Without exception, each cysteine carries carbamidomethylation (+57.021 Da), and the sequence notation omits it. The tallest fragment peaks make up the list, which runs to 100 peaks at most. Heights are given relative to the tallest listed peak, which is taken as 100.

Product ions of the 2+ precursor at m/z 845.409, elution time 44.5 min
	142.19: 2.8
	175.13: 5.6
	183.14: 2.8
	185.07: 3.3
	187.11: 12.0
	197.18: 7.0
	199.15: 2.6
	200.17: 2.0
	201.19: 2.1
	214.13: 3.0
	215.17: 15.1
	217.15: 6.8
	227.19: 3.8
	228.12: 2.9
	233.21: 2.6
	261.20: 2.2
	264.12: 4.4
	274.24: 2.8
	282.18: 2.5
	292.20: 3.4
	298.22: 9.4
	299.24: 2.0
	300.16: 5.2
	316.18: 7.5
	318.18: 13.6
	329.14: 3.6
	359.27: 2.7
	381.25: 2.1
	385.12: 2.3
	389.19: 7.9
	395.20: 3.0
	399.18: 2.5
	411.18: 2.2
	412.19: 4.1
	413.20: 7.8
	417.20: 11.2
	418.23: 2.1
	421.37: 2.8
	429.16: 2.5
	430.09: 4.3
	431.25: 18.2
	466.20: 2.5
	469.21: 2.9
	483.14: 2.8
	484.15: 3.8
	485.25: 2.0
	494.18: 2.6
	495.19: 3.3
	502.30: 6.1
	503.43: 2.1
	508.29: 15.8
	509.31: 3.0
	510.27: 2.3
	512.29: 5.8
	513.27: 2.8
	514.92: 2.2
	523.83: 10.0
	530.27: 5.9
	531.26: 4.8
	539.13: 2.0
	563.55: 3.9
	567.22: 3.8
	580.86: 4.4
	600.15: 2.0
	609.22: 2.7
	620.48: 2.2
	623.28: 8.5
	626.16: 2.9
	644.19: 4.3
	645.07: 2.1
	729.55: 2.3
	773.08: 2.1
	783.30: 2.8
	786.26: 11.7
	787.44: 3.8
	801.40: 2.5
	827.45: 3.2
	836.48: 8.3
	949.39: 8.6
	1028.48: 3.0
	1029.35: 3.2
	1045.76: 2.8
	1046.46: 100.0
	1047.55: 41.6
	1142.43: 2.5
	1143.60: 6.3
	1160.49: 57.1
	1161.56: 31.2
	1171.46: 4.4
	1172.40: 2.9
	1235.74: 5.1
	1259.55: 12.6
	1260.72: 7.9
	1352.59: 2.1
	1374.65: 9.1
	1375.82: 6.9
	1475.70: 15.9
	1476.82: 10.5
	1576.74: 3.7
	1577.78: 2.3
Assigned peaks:
175.13	y1 +R
274.24	y2 +V
421.37	y3 +F
508.29	y4 +S
623.28	y5 +D
786.26	y6 +Y
949.39	y7 +Y
1046.46	y8 +P
523.83	y8 2+
1160.49	y9 +N
1259.55	y10 +V
1374.65	y11 +D
1475.70	y12 +T
1576.74	y13 +T
215.17	b2 +IT
316.18	b3 +T
431.25	b4 +D
530.27	b5 +V
1028.48	y8-H2O
1142.43	y9-H2O
197.18	b2-H2O
298.22	b3-H2O
413.20	b4-H2O
512.29	b5-H2O
187.11	a2
502.30	a5
836.48	precursor-H2O 2+
509.31	y4 isotope
787.44	y6 isotope
1047.55	y8 isotope
1161.56	y9 isotope
1260.72	y10 isotope
1375.82	y11 isotope
1476.82	y12 isotope
1577.78	y13 isotope
Top candidate: ITTDVNPYYDSFVR
Reliability: 0.99
Calculated monoisotopic mass: 1688.8046 Da | Explained intensity: 68% | Bonds covered: 13 of 13 | Protein: Leucine--tRNA ligase, cytoplasmic (LARS1, Q9P2J5) | Position in protein: 206-219 | Protein's organism: Homo sapiens | Precursor neutral mass: 1688.803 Da | Order taken from the database: none

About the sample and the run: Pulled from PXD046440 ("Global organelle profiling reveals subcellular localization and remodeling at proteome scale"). Species in the dataset: Homo sapiens and Human coronavirus OC43. Digestion: trypsin. Instrument: Orbitrap Fusion Lumos; fragmentation: HCD. Low-resolution MS/MS; allow 0.5 m/z on fragment masses.